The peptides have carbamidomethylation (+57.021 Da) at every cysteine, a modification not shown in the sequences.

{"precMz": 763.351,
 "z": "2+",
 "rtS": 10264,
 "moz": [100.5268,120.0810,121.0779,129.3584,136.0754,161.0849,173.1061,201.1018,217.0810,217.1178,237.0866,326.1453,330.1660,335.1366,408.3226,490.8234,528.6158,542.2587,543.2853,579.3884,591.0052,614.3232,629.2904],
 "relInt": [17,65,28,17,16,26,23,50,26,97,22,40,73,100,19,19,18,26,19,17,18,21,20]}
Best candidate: TDIIFFCSPNNPT
Assignment confidence: 85%
Modified residues: only the fixed ones | Elemental formula: C68H100N16O22S | Share of listed intensity explained: 45% | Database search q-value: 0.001 | Source protein: Aminotransferase class I/classII large domain-containing protein (LOC112290581, A0A2K1JMW5) | Location: 242-254 | Species: Physcomitrium patens | Precursor neutral mass: 1524.687 Da | Specificity: one end was not made by the enzyme
Fragment matches: 120.08 = Imm-F | 217.08 = b2+ | 217.12 = y2+ | 326.15 = int. PNN | 330.17 = b3+ | 542.26 = y5+ | 629.29 = y6+

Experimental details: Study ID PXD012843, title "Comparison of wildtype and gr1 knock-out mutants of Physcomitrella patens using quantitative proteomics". The sample was obtained from Physcomitrium patens. The sample: material: protonema; treatment: high light; time: 1 h; mixed genotypes: wild type background (plastid roGFP2 sensor line) and gr1 knockout. Proteins were subjected to digestion with trypsin. Instrument = Q Exactive; fragmentation = HCD.